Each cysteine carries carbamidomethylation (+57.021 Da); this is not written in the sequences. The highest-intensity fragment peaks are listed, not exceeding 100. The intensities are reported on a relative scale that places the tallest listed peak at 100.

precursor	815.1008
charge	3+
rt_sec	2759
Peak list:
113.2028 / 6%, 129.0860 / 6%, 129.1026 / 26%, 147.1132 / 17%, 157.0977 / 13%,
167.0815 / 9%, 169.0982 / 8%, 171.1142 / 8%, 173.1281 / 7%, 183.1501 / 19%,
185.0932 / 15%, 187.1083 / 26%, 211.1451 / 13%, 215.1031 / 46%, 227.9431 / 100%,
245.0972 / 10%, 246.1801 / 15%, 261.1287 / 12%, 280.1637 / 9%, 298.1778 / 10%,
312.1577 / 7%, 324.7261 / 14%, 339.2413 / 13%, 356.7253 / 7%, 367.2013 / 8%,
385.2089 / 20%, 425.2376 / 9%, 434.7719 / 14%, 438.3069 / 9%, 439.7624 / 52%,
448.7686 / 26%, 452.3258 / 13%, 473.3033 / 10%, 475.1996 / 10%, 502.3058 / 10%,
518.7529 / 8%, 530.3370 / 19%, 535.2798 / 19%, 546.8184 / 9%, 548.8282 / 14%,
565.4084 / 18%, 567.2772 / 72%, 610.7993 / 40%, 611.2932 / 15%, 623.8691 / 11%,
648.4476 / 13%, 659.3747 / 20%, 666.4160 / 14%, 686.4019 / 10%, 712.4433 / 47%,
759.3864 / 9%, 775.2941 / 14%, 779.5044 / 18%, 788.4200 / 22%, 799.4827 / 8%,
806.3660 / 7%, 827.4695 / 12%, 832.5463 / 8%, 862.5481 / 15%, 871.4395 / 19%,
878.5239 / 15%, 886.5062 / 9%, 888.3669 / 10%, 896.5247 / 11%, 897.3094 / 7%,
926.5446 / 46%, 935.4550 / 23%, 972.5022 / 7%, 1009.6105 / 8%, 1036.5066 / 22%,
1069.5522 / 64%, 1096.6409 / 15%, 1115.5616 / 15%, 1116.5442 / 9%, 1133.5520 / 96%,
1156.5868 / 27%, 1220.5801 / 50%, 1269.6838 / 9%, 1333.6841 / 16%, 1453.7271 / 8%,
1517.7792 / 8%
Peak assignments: y1 at 147.1132; y2 at 246.1801; y4 at 473.3033; y5 at 530.3370; y6 at 659.3747; y7 at 788.4200; y8 at 935.4550; y9 at 1036.5066; y9²⁺ at 518.7529; y10 at 1133.5520; y10²⁺ at 567.2772; y11 at 1220.5801; y11²⁺ at 610.7993; y12 at 1333.6841; y14 at 1517.7792; y14²⁺ at 759.3864; b2 at 215.1031; b3 at 312.1577; b4 at 425.2376; b6 at 666.4160; b7 at 779.5044; b8 at 926.5446; y1-H2O at 129.1026; y9-CH4SO at 972.5022; y10-CH4SO at 1069.5522; y10-H2O at 1115.5616; y10-NH3 at 1116.5442; y10-CH4SO²⁺ at 535.2798; y11-CH4SO at 1156.5868; b8-CH4SO at 862.5481; b10-H2O²⁺ at 546.8184; a2 at 187.1083; PS-CO internal at 157.0977; PS-H2O internal at 167.0815; PI-CO internal at 183.1501; PS internal at 185.0932; PI internal at 211.1451; M[+15.9949]P internal at 245.0972; LM[+15.9949] internal at 261.1287; PSL internal at 298.1778; PIK internal at 339.2413; PSLS internal at 385.2089; PIKI internal at 452.3258; KILM[+15.9949] internal at 502.3058; PIKIL internal at 565.4084; PIKILM[+15.9949] internal at 712.4433
Possible identities:
1. VDPIKILM[+15.9949]PSLSPTM[+15.9949]EEGNIVK (0.99)
Precursor error: +2.3 ppm
Explained intensity: 67%
Bonds covered: 17 of 21
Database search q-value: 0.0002
Precursor neutral mass: 2442.281 Da
Order not shown by the fragments: V1-D2, K5-I6, P9-S10, N19-I20

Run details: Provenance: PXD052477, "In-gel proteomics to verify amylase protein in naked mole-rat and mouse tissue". Species in the dataset: Mus musculus and Heterocephalus glaber. Experimental condition: extract: in-gel tryptic digest. Proteolysis was carried out with trypsin. These are HCD spectra acquired on Orbitrap Exploris 480.